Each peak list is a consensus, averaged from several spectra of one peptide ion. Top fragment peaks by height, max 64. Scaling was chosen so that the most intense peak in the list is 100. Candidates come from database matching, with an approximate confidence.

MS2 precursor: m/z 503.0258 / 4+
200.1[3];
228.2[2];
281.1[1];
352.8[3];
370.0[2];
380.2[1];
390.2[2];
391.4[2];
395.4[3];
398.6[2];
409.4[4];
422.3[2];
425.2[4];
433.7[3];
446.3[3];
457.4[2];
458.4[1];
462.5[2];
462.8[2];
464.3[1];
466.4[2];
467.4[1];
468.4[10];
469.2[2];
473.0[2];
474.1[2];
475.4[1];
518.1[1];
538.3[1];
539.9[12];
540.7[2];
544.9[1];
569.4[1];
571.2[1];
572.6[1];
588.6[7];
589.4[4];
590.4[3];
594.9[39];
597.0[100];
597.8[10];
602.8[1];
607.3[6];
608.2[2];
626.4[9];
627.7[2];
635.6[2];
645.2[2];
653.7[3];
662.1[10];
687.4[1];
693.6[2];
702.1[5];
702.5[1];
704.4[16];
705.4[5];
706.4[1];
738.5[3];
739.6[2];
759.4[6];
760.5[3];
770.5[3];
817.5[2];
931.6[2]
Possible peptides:
* NIYTDPLNVLQAELLHR (confidence 99%)
PTMs: none; Elemental formula: C90H145N25O27; Monoisotopic mass: 2008.0742 Da; Explained intensity: 68%; Cleavages seen: 8 of 16; Taxon: Escherichia coli
Matched peaks: 425.2: y3 | 738.5: y6 | 539.9: y9^2+ | 597.0: y10^2+ | 653.7: y11^2+ | 702.1: y12^2+ | 468.4: y12^3+ | 759.4: y13^2+ | 594.9: y15^3+ | 228.2: b2 | 607.3: b5 | 704.4: b6 | 817.5: b7 | 466.4: b8^2+ | 626.4: y16-H2O^3+ | 200.1: a2 | 608.2: b5 M+1 | 705.4: b6 M+1

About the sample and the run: The sample was taken from Escherichia coli. Fragment ions were generated by CID. MS2 resolution: low (0.5 m/z tolerance).